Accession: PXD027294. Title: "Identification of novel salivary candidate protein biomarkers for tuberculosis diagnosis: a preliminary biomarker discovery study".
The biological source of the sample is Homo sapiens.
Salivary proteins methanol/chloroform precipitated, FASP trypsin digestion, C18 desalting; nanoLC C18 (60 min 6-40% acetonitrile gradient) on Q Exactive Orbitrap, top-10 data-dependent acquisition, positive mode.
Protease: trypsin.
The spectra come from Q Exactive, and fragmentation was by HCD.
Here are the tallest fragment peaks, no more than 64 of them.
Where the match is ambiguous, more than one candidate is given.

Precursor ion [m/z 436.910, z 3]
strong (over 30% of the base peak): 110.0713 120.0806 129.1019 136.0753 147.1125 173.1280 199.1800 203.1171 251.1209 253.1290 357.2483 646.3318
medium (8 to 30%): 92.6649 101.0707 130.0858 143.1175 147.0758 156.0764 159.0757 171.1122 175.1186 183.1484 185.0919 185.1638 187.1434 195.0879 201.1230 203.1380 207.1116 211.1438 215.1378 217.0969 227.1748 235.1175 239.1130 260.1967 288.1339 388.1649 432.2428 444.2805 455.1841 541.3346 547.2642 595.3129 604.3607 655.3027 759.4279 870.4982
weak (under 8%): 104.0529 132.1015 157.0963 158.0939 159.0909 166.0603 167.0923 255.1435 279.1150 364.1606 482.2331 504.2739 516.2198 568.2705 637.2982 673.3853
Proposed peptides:
- TVTHTDLPSPLK	confident
Modifications: none | Chemical formula: C58H97N15O19 | Explained intensity: 31% | Neutral mass: 1307.708 Da | Residues whose order the peaks leave open: T1-V2, T5-D6
What each peak is:
y1 +K	147.1125
y2 +L	260.1967
y3 +P	357.2483
y4 +S	444.2805
y5 +P	541.3346
y8 +TDL	870.4982
y9^2+ +H	504.2739
b2 +TV	201.1230
b6	655.3027
y1-H2O	129.1019
y1-NH3	130.0858
b6-H2O	637.2982
a2	173.1280
internal THTD	455.1841
immonium H	110.0713